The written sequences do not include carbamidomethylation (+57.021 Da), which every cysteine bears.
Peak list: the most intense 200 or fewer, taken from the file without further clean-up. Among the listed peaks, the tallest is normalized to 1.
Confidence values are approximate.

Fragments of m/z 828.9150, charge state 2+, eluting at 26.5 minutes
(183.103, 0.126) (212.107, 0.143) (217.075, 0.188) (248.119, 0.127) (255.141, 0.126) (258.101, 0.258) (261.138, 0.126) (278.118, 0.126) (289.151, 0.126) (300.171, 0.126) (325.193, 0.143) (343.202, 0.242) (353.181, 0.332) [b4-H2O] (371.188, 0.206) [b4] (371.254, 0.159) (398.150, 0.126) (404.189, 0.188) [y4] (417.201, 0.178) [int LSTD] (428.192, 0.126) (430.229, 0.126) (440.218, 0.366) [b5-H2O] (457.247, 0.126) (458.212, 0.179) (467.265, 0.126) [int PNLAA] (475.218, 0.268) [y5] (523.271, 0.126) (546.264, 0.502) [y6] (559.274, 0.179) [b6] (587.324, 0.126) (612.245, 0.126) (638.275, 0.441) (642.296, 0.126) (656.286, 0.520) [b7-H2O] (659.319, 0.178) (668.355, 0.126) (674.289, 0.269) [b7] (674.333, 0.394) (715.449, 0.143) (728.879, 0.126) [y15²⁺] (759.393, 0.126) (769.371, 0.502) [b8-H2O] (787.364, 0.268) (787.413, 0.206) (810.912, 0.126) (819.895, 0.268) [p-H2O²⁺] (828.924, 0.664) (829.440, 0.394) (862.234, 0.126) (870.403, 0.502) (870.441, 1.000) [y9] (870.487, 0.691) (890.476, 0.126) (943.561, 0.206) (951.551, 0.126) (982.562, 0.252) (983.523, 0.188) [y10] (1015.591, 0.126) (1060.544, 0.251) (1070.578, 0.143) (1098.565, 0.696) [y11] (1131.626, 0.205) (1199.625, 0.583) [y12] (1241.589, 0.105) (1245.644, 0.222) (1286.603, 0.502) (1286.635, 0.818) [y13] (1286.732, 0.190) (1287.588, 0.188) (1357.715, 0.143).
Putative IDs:
1) EAGLSTDLPNLAADGGR (confident, 99%)
Modifications: none
Chemical formula: C68H113N21O27
Precursor mass error: +2.4 ppm
Observed mass: 1655.815 Da

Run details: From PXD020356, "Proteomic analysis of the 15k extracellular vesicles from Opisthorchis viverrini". Species sampled: Opisthorchis viverrini. Sample conditions: material: extracellular vesicles pelleting at 15,000 g (microvesicles); extract: EV cargo (luminal) proteins. Proteolysis was carried out with trypsin. Instrument: TripleTOF 6600.